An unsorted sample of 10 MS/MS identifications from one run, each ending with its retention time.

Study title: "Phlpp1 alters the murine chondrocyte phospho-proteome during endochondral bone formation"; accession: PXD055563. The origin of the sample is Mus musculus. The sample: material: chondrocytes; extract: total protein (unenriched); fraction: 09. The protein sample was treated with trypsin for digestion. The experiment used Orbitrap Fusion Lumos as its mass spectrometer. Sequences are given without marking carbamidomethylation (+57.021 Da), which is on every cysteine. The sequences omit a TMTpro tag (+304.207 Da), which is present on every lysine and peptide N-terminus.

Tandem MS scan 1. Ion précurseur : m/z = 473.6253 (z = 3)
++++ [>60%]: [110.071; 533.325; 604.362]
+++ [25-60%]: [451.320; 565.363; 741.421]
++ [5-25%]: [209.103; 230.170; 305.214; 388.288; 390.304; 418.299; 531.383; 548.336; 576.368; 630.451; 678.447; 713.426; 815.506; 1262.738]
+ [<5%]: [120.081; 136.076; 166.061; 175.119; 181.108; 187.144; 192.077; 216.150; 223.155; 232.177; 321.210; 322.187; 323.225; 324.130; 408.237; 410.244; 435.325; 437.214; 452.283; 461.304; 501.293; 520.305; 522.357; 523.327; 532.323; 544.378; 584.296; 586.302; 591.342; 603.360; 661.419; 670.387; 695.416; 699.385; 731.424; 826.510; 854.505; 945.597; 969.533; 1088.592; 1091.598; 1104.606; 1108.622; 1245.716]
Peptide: IDAHLNK
ID confidence: 99%
Lower-ranked matches: nothing close
Explained peaks:
m/z 604.36: b3
m/z 110.07: imm H
m/z 533.33: b2
m/z 565.36: y2
m/z 451.32: y1
m/z 741.42: b4
m/z 678.45: y3
m/z 713.43: a4
m/z 305.21: tag ion
m/z 418.30: b1
m/z 576.37: a3
m/z 209.10: int. AH
m/z 390.30: a1
m/z 815.51: y4
m/z 548.34: y2-NH3
m/z 501.29: y6^2
m/z 181.11: int. AH-CO
m/z 324.13: int. DAH
m/z 322.19: int. AHL
m/z 437.21: int. DAHL
m/z 854.51: b5
m/z 661.42: y3-NH3
m/z 826.51: a5
Recorded at 57.3 min

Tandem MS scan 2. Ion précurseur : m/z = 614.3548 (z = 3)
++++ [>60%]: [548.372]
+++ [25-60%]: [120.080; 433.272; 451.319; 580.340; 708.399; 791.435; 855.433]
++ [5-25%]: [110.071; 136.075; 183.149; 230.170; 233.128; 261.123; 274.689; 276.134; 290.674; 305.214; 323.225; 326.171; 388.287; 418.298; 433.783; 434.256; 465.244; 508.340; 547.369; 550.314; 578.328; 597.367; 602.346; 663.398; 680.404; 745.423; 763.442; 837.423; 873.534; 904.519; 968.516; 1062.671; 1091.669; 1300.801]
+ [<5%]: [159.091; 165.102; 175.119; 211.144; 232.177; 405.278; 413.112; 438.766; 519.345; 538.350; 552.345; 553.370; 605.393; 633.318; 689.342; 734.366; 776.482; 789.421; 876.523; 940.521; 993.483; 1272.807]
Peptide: QFQM(ox)IPLDPK
ID confidence: 99%
Lower-ranked matches: nothing close
Explained peaks:
m/z 548.37: y2
m/z 708.40: b3
m/z 433.27: b1
m/z 855.43: b4
m/z 451.32: y1
m/z 791.44: b4-CH4SO
m/z 580.34: b2
m/z 120.08: imm F
m/z 183.15: int. IP-CO
m/z 326.17: int. PLD
m/z 305.21: tag ion
m/z 663.40: y3
m/z 873.53: y5
m/z 274.69: y2^2
m/z 276.13: int. FQ
m/z 968.52: b5
m/z 680.40: a3
m/z 837.42: b4-H2O
m/z 904.52: b5-CH4SO
m/z 211.14: int. IP
m/z 552.35: a2
m/z 940.52: a5
m/z 405.28: a1
m/z 776.48: y4
Recorded at 87.0 min

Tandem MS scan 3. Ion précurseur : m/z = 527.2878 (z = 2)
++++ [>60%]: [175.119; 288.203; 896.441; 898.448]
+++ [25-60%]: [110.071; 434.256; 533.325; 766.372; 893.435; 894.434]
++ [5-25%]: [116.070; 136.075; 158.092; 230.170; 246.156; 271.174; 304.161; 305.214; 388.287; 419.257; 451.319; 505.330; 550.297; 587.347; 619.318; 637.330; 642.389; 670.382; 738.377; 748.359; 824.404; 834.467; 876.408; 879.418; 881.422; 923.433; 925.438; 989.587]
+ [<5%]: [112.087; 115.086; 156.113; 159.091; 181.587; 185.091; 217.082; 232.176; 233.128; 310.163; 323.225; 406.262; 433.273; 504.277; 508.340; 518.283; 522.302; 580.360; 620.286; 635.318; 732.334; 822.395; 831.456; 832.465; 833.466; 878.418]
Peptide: GGMSLER
ID confidence: 95%
Lower-ranked matches: nothing close
Explained peaks:
m/z 175.12: y1
m/z 305.21: tag ion
m/z 158.09: y1-NH3
m/z 637.33: b4
m/z 419.26: b2
m/z 550.30: b3
m/z 304.16: y2
m/z 619.32: b4-H2O
m/z 635.32: y5
m/z 504.28: y4
m/z 518.28: p-H2O^2
m/z 112.09: imm R-NH3
m/z 522.30: a3
Recorded at 43.1 min

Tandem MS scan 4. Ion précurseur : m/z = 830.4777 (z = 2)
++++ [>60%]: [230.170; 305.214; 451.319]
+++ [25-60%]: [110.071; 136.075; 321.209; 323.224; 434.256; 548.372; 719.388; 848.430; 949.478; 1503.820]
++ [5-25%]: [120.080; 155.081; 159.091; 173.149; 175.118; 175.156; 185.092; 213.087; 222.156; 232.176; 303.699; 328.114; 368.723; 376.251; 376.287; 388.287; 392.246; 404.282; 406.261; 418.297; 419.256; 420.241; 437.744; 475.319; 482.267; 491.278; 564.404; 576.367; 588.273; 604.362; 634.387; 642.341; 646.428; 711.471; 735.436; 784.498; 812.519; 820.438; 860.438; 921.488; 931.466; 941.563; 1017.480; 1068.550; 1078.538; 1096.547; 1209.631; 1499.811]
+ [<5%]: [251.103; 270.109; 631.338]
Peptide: EGIDETFIK
ID confidence: 99%
Lower-ranked matches: nothing close
Explained peaks:
m/z 451.32: y1
m/z 305.21: tag ion
m/z 719.39: b4
m/z 434.26: b1
m/z 949.48: b6
m/z 848.43: b5
m/z 491.28: b2
m/z 1096.55: b7
m/z 564.40: y2
m/z 711.47: y3
m/z 120.08: imm F
m/z 1209.63: b8
m/z 604.36: b3
m/z 931.47: b6-H2O
m/z 576.37: a3
m/z 1068.55: a7
m/z 406.26: a1
m/z 1078.54: b7-H2O
m/z 812.52: y4
m/z 941.56: y5
m/z 921.49: a6
m/z 820.44: a5
Recorded at 84.3 min

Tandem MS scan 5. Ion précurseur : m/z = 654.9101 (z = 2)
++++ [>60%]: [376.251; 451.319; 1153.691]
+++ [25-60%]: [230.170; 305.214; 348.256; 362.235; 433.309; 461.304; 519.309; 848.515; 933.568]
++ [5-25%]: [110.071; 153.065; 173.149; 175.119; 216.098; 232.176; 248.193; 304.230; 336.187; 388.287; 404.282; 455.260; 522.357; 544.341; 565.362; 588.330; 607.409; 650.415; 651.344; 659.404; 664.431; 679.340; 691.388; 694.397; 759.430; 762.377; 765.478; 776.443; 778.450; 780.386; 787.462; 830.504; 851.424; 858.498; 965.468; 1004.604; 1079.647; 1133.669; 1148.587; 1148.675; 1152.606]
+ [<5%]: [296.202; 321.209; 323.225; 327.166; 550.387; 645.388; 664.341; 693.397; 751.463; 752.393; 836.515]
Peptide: GVPTQAK
ID confidence: 99%
Lower-ranked matches: nothing close
Explained peaks:
m/z 451.32: y1
m/z 305.21: tag ion
m/z 848.52: y5
m/z 461.30: b2
m/z 362.24: b1
m/z 433.31: a2
m/z 522.36: y2
m/z 858.50: b6
m/z 830.50: y5-H2O
m/z 659.40: b4
m/z 787.46: b5
m/z 650.42: y3
m/z 327.17: int. PTQ
m/z 751.46: y4
Recorded at 46.7 min

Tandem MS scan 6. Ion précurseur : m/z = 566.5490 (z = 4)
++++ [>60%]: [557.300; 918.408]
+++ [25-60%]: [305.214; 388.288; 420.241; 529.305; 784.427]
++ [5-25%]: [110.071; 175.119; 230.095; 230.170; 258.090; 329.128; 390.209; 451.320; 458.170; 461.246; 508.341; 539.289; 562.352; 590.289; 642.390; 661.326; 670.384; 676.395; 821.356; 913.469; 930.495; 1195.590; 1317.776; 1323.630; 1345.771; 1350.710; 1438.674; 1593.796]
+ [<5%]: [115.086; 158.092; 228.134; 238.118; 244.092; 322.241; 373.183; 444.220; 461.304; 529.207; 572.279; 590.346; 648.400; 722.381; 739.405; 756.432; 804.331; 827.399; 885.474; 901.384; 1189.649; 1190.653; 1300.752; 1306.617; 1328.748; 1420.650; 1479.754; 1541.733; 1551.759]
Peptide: DHLNEKPCAEAGSAR
ID confidence: 99%
Lower-ranked matches: nothing close
Explained peaks:
m/z 557.30: b2
m/z 918.41: y9
m/z 420.24: b1
m/z 305.21: tag ion
m/z 529.31: a2
m/z 784.43: b4
m/z 821.36: y8
m/z 461.25: y5
m/z 661.33: y7
m/z 913.47: b5
m/z 110.07: imm H
m/z 1345.77: b6
m/z 670.38: b3
m/z 590.29: y6
m/z 175.12: y1
m/z 258.09: int. PC
m/z 1593.80: y12
m/z 390.21: y4
m/z 642.39: a3
m/z 1350.71: y10
m/z 676.40: int. NEK
m/z 562.35: int. EK
m/z 230.10: int. PC-CO
m/z 458.17: int. PCAE
m/z 1317.78: a6
m/z 329.13: int. PCA
m/z 539.29: b2-H2O
m/z 901.38: y9-NH3
m/z 885.47: a5
m/z 1479.75: y11
m/z 756.43: a4
m/z 1328.75: b6-NH3
m/z 158.09: y1-NH3
m/z 228.13: int. LN
m/z 373.18: y4-NH3
m/z 444.22: y5-NH3
m/z 804.33: y8-NH3
m/z 529.21: int. PCAEA
m/z 572.28: y6-H2O
m/z 244.09: int. NE
Recorded at 38.6 min

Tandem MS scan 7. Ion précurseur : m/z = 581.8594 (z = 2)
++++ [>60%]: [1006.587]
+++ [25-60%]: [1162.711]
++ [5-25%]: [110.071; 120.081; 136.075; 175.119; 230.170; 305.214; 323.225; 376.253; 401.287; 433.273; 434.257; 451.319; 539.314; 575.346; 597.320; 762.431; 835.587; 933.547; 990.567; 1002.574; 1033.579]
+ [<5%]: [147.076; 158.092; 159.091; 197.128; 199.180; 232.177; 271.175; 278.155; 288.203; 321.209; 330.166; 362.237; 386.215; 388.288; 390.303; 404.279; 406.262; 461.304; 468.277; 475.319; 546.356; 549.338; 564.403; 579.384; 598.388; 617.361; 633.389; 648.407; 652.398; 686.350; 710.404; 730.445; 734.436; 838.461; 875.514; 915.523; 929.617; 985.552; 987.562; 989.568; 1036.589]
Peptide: QLSELLR
ID confidence: 95%
Lower-ranked matches: nothing close
Explained peaks:
m/z 1162.71: p
m/z 175.12: y1
m/z 762.43: b4
m/z 305.21: tag ion
m/z 401.29: y3
m/z 433.27: b1
m/z 875.51: b5
m/z 546.36: b2
m/z 271.18: y2-NH3
m/z 633.39: b3
m/z 158.09: y1-NH3
m/z 730.45: y6
m/z 734.44: a4
m/z 288.20: y2
m/z 617.36: y5
Recorded at 85.0 min

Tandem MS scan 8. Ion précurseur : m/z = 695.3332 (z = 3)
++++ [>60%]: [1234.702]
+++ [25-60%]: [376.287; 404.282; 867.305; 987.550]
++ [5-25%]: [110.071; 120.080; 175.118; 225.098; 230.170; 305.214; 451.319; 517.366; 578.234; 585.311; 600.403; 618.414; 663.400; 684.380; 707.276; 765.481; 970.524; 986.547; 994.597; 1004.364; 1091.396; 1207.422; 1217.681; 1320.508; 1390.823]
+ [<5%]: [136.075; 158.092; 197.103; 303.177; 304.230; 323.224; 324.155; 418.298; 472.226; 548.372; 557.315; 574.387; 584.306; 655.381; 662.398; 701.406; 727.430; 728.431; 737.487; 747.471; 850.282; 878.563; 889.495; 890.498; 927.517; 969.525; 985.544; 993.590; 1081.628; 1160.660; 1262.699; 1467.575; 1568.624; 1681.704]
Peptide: VLTFLDSHCECNER
ID confidence: 99%
Lower-ranked matches: nothing close
Explained peaks:
m/z 404.28: b1
m/z 867.31: y6
m/z 376.29: a1
m/z 305.21: tag ion
m/z 110.07: imm H
m/z 120.08: imm F
m/z 618.41: b3
m/z 1091.40: y8
m/z 1004.36: y7
m/z 517.37: b2
m/z 175.12: y1
m/z 1217.68: b8
m/z 765.48: b4
m/z 600.40: b3-H2O
m/z 578.23: y4
m/z 707.28: y5
m/z 225.10: int. SH
m/z 747.47: b4-H2O
m/z 850.28: y6-NH3
m/z 737.49: a4
m/z 878.56: b5
m/z 993.59: b6
m/z 158.09: y1-NH3
m/z 197.10: int. SH-CO
Recorded at 88.7 min

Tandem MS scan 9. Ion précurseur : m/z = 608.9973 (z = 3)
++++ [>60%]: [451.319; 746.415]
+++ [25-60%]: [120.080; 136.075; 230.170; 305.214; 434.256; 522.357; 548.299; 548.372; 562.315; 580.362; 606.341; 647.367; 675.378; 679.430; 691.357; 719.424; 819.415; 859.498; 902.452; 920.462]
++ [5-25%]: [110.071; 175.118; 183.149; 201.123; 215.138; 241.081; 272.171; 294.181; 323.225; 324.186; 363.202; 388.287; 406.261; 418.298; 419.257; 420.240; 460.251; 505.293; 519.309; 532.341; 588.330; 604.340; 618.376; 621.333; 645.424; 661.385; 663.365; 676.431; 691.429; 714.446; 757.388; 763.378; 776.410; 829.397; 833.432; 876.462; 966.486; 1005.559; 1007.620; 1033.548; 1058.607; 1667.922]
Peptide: EQEQFLAASLQTR
ID confidence: 99%
Lower-ranked matches: nothing close
Explained peaks:
m/z 746.42: y7
m/z 819.42: b4
m/z 120.08: imm F
m/z 434.26: b1
m/z 562.32: b2
m/z 675.38: y6
m/z 305.21: tag ion
m/z 691.36: b3
m/z 859.50: y8
m/z 966.49: b5
m/z 175.12: y1
m/z 604.34: y5
m/z 406.26: a1
m/z 663.37: a3
m/z 460.25: int. QFLA
Recorded at 82.2 min

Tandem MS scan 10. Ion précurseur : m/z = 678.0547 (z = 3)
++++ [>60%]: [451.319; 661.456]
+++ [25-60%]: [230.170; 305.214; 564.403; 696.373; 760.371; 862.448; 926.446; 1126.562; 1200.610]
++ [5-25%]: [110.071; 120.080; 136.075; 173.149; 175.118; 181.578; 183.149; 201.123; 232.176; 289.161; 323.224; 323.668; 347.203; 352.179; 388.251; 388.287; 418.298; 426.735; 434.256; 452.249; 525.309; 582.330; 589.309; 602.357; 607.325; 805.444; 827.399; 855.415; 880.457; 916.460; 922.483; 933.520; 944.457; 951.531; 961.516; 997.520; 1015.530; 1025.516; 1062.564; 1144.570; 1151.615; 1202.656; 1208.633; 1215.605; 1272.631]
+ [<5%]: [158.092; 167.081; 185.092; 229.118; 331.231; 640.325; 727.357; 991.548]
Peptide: M(ox)HGGGPSVTAGVPLK
ID confidence: 99%
Lower-ranked matches: nothing close
Explained peaks:
m/z 451.32: y1
m/z 661.46: y3
m/z 926.45: b7-H2O
m/z 305.21: tag ion
m/z 760.37: b5
m/z 696.37: b5-CH4SO
m/z 1126.56: b9-H2O
m/z 564.40: y2
m/z 944.46: b7
m/z 1025.52: b8-H2O
m/z 110.07: imm H
m/z 880.46: b7-CH4SO
m/z 916.46: a7
m/z 1272.63: b11
m/z 1208.63: b11-CH4SO
m/z 589.31: b2
m/z 352.18: b4^2
m/z 452.25: b1
m/z 525.31: b2-CH4SO
m/z 1144.57: b9
m/z 1215.61: b10
m/z 1151.62: b10-CH4SO
m/z 582.33: b3-CH4SO
m/z 201.12: int. VT
m/z 323.67: b3^2
m/z 167.08: int. PS-H2O
m/z 185.09: int. PS
m/z 331.23: y3^2
Recorded at 63.4 min